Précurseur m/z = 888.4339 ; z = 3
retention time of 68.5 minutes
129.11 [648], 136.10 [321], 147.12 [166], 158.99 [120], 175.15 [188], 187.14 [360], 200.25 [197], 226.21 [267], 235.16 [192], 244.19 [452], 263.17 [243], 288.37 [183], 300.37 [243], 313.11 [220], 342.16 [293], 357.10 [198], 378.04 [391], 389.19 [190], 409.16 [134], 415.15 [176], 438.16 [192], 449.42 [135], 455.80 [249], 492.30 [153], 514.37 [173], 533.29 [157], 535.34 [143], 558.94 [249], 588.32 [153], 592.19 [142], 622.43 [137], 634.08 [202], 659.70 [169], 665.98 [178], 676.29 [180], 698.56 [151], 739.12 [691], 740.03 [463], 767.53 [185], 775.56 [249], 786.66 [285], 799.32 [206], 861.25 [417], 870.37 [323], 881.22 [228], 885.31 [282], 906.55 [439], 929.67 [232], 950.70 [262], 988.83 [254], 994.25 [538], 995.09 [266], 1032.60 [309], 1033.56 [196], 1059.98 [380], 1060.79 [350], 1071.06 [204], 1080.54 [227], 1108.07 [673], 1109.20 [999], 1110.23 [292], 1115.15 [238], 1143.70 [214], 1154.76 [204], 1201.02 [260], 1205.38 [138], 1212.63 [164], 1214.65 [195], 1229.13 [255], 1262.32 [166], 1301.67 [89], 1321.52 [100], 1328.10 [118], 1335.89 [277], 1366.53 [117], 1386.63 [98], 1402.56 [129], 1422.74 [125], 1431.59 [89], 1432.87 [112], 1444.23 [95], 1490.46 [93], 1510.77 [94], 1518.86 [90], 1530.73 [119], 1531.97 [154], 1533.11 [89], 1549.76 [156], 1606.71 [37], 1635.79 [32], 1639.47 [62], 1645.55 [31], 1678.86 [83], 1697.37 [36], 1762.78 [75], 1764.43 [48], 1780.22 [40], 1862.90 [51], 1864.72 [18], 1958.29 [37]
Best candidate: MMDAPPSATVIFGGDTNLRDQEVAK - 99%
Molecular formula: C113H183N31O39S2
Calculated mass: 2662.2731 Da
Precursor error: +2.5 ppm
Backbone bonds with an ion: 11 of 24
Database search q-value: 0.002
Order not shown by the fragments: P6-A8, V10-I11, G14-Q21, E22-A24
Peak annotations:
ion	m/z
y1-18	129.11
y1	147.12
a2	235.16
b2	263.17
b3	378.04
y12^3 or b4	449.42
y16^3	588.32
b12-18^2	622.43
b13^2	659.70
y21^3	739.12
y14^2	775.56
y20^2	1059.98
y21^2	1108.07
b21^2	1109.20
y22^2	1143.70
y23^2	1201.02
b23-18^2	1214.65
y13	1402.56
y14	1549.76
y17	1862.90

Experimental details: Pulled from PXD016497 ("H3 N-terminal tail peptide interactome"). Species of origin: Xenopus laevis. Sample conditions: material: egg extract; extract: biotinylated H3.3 N-terminal tail peptide pull-down, streptavidin beads. Cleaved with trypsin. Spectra were acquired by HCD fragmentation; the instrument was Orbitrap Fusion. Fragment masses are of low resolution, good to about 0.5 m/z.